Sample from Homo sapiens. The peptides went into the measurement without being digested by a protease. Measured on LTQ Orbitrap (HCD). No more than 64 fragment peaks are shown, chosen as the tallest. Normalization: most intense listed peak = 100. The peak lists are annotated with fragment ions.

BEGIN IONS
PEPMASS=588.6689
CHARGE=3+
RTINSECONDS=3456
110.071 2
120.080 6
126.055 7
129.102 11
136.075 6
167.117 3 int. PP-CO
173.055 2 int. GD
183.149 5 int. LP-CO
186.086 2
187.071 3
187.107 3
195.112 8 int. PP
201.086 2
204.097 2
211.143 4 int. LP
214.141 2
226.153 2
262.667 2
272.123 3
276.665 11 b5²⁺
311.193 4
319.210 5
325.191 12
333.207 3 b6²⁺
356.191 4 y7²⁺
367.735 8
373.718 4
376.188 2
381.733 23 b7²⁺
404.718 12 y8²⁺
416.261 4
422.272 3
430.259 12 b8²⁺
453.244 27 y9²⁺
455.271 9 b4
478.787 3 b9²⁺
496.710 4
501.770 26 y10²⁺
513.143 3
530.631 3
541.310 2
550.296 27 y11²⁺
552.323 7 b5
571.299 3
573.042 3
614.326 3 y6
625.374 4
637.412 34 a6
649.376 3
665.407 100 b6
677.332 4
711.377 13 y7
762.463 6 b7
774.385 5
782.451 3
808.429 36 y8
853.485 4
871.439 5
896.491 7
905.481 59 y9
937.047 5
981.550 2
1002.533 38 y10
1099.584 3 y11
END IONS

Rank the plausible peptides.
ARNLPLPPPPPPRGGDL (prob. 0.99)

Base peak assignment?
m/z 665.407, ion b6, the first 6 residues (ARNLPL), charge 1+.

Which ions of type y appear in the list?
y6, y7, y8, y9, y10 and y11.

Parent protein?
Heterogeneous nuclear ribonucleoprotein K (HNRNPK, P61978), residues 304 to 320.